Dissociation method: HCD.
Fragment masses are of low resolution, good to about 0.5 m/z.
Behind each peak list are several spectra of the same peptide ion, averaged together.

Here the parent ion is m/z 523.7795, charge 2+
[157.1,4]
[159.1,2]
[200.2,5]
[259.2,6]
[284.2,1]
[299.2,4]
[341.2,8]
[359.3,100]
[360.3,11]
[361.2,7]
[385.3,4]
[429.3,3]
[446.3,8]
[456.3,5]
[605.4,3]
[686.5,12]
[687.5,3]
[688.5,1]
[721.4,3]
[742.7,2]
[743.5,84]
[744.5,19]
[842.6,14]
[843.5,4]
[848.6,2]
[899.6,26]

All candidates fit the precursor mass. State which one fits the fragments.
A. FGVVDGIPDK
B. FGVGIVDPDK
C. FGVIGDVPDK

B fits best.

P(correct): 0.99
Assigned peaks: y3 +PDK = 359.3, y6 +IVD = 686.5, y7 +G = 743.5, y8 +V = 842.6, y9 +G = 899.6, b4 = 361.2, y3-H2O = 341.2, a5 = 446.3, y3 isotope = 360.3, y6 isotope = 687.5, y7 isotope = 744.5, y8 isotope = 843.5